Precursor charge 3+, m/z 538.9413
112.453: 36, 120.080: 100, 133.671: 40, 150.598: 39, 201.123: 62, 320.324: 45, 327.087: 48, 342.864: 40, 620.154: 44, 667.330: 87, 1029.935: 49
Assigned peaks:
imm. F	120.080
y5+	667.330
b2+	201.123
Call: VTQLFVEMVEEYK, uncertain
Measured neutral mass: 1613.802 Da

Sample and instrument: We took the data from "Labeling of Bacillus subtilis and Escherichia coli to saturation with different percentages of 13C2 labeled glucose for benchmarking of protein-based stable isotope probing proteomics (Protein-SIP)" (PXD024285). Species listed for the study: Escherichia coli and Bacillus subtilis subsp. subtilis 6051-HGW. Sample details: strain: ATCC 6051; material: cells; medium: Bacillus minimal medium with glucose; treatment: glucose-2-13C labeling; dose: 0% 13C2 glucose (natural abundance). Proteins were proteolysed with trypsin. Instrument: Q Exactive Plus, HCD.